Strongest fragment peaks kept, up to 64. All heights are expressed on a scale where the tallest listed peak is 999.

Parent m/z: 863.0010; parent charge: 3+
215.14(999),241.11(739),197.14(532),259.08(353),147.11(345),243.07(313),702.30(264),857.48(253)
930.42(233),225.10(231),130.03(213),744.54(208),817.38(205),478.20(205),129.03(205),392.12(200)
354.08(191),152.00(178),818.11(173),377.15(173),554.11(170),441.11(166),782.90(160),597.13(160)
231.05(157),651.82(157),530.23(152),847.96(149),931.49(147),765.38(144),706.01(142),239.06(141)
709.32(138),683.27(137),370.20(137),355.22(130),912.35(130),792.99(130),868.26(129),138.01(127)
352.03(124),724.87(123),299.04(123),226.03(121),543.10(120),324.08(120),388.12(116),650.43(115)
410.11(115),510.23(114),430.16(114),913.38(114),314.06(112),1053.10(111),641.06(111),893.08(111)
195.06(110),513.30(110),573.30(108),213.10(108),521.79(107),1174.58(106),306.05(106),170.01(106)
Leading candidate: none found
Precursor neutral mass: 2585.981 Da

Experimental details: The sample under study is from Mus musculus. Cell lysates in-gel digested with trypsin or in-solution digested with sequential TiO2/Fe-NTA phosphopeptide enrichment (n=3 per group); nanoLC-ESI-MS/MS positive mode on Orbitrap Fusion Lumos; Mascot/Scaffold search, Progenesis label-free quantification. Experimental condition: material: endothelial cells; extract: phosphopeptide enrichment, Fe-NTA. Recorded on Orbitrap Fusion Lumos. Fragment masses are of low resolution, good to about 0.5 m/z.